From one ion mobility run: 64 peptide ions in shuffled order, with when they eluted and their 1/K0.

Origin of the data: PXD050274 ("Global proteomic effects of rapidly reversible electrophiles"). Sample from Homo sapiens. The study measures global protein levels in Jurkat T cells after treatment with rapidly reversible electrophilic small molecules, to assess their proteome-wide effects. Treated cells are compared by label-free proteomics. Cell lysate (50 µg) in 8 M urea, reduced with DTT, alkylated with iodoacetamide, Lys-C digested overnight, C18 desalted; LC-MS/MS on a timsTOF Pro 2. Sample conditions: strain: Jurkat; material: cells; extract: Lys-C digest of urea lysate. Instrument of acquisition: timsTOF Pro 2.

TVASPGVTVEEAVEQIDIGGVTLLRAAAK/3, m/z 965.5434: 54.7 min, 1/K0 1.158
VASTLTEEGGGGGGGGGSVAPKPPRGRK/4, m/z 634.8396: 18.0 min, 1/K0 0.925
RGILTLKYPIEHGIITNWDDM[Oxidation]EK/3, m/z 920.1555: 34.7 min, 1/K0 1.015
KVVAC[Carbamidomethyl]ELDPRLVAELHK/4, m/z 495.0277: 29.8 min, 1/K0 0.790
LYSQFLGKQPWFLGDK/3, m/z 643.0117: 40.6 min, 1/K0 0.842
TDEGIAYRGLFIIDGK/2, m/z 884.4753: 38.8 min, 1/K0 1.136
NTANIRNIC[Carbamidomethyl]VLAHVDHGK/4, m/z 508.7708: 25.6 min, 1/K0 0.754
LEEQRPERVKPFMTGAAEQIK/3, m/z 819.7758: 24.9 min, 1/K0 0.980
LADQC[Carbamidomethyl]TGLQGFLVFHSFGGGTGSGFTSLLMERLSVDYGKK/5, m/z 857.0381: 49.0 min, 1/K0 1.059
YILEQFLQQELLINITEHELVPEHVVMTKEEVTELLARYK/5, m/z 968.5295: 53.5 min, 1/K0 1.119
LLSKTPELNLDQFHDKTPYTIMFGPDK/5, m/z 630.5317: 39.1 min, 1/K0 0.936
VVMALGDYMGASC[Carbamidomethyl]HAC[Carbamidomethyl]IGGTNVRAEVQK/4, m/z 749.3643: 32.4 min, 1/K0 1.018
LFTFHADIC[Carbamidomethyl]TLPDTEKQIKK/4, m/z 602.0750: 32.0 min, 1/K0 0.847
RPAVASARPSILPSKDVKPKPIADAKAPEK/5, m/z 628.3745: 21.2 min, 1/K0 0.964
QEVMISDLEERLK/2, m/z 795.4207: 34.8 min, 1/K0 1.090
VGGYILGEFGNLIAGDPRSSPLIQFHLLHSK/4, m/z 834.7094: 47.2 min, 1/K0 1.059
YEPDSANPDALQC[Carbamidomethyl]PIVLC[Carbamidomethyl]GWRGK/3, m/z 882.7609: 37.0 min, 1/K0 0.999
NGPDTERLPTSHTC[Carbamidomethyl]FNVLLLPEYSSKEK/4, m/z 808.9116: 34.9 min, 1/K0 1.041
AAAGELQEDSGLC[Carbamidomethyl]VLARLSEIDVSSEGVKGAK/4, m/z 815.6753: 42.4 min, 1/K0 1.050
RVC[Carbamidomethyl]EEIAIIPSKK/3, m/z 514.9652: 24.2 min, 1/K0 0.829
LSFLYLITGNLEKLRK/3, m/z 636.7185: 46.9 min, 1/K0 0.888
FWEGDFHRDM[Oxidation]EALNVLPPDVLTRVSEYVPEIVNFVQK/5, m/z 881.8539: 54.1 min, 1/K0 1.073
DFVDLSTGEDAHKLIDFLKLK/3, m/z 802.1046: 44.5 min, 1/K0 1.063
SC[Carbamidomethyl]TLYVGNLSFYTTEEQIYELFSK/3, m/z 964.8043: 55.6 min, 1/K0 1.039
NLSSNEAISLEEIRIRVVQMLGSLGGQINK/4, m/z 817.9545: 54.2 min, 1/K0 1.012
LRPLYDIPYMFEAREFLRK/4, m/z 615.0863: 41.8 min, 1/K0 0.875
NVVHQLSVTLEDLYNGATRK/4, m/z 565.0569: 43.4 min, 1/K0 0.888
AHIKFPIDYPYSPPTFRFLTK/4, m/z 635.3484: 39.3 min, 1/K0 0.933
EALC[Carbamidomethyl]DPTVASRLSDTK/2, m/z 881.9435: 26.3 min, 1/K0 1.146
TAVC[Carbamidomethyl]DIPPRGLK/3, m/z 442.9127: 23.7 min, 1/K0 0.745
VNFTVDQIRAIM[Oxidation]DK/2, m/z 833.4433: 32.6 min, 1/K0 1.122
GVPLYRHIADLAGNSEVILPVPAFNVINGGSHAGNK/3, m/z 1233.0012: 43.5 min, 1/K0 1.218
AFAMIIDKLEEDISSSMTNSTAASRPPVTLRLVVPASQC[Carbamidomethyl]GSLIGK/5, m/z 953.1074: 50.7 min, 1/K0 1.129
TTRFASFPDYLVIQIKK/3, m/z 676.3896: 38.0 min, 1/K0 0.925
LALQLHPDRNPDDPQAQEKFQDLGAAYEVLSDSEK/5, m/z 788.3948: 38.3 min, 1/K0 1.037
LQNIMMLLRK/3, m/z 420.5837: 36.5 min, 1/K0 0.733
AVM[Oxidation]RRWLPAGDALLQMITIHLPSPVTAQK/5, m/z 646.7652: 47.1 min, 1/K0 0.931
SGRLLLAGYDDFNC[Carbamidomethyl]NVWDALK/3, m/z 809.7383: 44.0 min, 1/K0 0.956
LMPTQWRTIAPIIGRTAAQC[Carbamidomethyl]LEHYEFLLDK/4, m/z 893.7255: 49.6 min, 1/K0 1.090
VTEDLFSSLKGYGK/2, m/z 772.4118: 34.2 min, 1/K0 1.067
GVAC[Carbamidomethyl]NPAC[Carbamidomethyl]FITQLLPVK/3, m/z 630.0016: 50.8 min, 1/K0 0.887
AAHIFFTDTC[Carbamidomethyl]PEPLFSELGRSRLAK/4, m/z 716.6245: 38.3 min, 1/K0 0.956
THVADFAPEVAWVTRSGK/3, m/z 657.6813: 34.4 min, 1/K0 0.944
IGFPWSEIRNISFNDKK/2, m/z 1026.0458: 39.8 min, 1/K0 1.237
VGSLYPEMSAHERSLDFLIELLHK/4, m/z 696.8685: 45.5 min, 1/K0 0.920
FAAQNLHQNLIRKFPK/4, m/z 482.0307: 25.7 min, 1/K0 0.782
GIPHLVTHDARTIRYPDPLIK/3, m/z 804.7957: 29.5 min, 1/K0 1.038
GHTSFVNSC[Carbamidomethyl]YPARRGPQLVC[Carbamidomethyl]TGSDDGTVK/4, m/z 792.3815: 24.6 min, 1/K0 0.956
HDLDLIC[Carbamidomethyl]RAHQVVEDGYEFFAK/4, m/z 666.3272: 44.9 min, 1/K0 0.894
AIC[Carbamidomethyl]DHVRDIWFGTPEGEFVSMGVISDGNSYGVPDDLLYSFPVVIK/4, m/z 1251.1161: 54.3 min, 1/K0 1.047
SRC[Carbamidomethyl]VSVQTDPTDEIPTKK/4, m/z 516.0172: 21.9 min, 1/K0 0.818
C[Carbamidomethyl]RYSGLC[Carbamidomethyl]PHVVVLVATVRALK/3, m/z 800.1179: 36.1 min, 1/K0 1.071
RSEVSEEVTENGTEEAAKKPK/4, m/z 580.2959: 17.2 min, 1/K0 0.853
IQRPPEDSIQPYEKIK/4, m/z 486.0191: 24.4 min, 1/K0 0.821
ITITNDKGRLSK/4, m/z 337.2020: 17.4 min, 1/K0 0.704
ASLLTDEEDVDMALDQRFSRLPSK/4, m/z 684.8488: 39.3 min, 1/K0 0.900
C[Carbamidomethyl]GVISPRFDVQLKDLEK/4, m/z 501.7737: 34.0 min, 1/K0 0.810
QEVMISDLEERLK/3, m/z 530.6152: 34.9 min, 1/K0 0.812
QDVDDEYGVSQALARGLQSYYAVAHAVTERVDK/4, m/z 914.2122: 48.5 min, 1/K0 1.130
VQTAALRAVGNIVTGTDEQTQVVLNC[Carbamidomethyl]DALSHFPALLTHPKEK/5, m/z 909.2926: 43.8 min, 1/K0 1.116
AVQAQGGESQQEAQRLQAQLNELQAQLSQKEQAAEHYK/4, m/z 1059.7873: 38.9 min, 1/K0 1.209
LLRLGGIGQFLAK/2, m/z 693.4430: 38.8 min, 1/K0 1.027
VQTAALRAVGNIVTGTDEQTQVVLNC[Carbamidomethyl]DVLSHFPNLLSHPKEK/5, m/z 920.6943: 46.1 min, 1/K0 1.112
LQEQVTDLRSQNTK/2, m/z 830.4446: 20.4 min, 1/K0 1.103